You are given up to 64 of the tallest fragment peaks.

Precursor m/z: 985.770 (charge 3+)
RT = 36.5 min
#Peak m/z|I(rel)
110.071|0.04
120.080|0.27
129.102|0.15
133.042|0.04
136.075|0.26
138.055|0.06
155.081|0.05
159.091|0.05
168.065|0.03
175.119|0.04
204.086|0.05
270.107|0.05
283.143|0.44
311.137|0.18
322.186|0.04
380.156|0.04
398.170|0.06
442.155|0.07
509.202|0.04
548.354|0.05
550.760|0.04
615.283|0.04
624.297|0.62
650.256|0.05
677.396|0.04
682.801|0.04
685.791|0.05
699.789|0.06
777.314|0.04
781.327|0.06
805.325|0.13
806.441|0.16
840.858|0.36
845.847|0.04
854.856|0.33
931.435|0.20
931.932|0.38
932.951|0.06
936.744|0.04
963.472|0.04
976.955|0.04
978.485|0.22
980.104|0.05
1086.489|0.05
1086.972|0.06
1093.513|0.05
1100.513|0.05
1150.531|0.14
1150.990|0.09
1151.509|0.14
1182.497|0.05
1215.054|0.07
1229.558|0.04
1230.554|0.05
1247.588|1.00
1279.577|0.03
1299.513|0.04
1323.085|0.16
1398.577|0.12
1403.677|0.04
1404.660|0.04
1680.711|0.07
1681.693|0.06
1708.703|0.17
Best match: FYSEKEC[+57.0215]REYC[+57.0215]GVPGDGDEELLRF (prob. 0.99)
Formula: C128H187N33O44S2; Share of listed intensity explained: 66%; Bonds covered: 15 of 23; Species: Homo sapiens; Stretches of unproven order: E6-C11, G17-D18, R23-F24
Peak assignments: 120.080 = imm. F | 133.042 = imm. C(cam) | 136.075 = imm. Y | 155.081 = int. PG | 270.107 = int. PGD | 283.143 = a2 | 311.137 = b2 | 322.186 = y2 | 380.156 = b3-18 | 398.170 = b3 | 442.155 = int. PGDGD | 509.202 = b4-18 | 548.354 = y4 | 624.297 = y11^2 | 677.396 = y5 | 805.325 = b12^2 | 806.441 = y6 | 845.847 = b13-18^2 | 854.856 = b13^2 | 936.744 = y23^3 | 978.485 = y8 | 1093.513 = y9 | 1150.531 = y10 | 1150.990 = y19^2 | 1215.054 = y20^2 | 1230.554 = y11-17 | 1247.588 = y11 | 1323.085 = y22^2 | 1403.677 = y13 | 1680.711 = a13 | 1708.703 = b13

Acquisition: The sample was prepared from Homo sapiens. Experimental condition: material: urine; clinical group: healthy; extract: protein fraction (ultrafiltration retentate, digested); fraction: fraction 7-9; method: LC-MS/MS, Q Exactive. Precursors were fragmented using HCD.